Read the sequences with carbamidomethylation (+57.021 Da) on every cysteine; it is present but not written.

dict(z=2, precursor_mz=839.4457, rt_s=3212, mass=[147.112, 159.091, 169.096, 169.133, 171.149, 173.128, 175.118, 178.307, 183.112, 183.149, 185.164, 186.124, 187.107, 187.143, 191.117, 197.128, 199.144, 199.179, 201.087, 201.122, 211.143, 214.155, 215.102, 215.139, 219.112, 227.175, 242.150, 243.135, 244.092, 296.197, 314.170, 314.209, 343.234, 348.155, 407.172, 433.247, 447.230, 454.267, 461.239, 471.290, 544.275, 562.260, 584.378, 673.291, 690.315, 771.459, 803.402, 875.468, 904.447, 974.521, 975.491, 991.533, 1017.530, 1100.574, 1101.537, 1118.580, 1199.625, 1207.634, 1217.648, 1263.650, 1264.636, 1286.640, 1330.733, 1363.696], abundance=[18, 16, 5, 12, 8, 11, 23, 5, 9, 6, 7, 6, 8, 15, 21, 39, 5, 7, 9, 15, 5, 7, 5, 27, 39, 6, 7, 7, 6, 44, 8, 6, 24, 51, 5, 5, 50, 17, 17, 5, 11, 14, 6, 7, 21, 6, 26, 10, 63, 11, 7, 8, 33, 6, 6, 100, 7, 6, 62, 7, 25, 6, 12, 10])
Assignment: FAEIVTLTLQDGSQR 99%
Chemical formula: C73H120N20O25 | Share of listed intensity explained: 72% | Residues whose order the peaks leave open: F1-A2, G12-Q14
Identified fragments: 173.128 -> VT-28 internal | 175.118 -> y1 | 183.112 -> VT-18 internal | 187.143 -> TL-28 internal | 191.117 -> a2 | 197.128 -> TL-18 internal | 201.087 -> AE internal | 201.122 -> VT internal | 214.155 -> LQ-28 internal | 215.139 -> TL internal | 219.112 -> b2 | 242.150 -> LQ internal | 243.135 -> EI internal | 244.092 -> QD internal | 296.197 -> IVT-18 internal | 314.170 -> AEI internal | 314.209 -> IVT internal | 348.155 -> b3 | 433.247 -> a4 | 447.230 -> y4 | 461.239 -> b4 | 562.260 -> y5 | 673.291 -> y6-17 | 690.315 -> y6 | 803.402 -> y7 | 904.447 -> y8 | 1017.530 -> y9 | 1100.574 -> y10-18 | 1118.580 -> y10 | 1199.625 -> y11-18 | 1217.648 -> y11 | 1330.733 -> y12

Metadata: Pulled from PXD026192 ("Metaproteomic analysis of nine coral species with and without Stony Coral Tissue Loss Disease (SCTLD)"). Conditions of this sample: organism: Dichocoenia stokesii; material: coral nubbin (tissue with skeleton). Protease: trypsin. The peptides were measured on Orbitrap Fusion Lumos.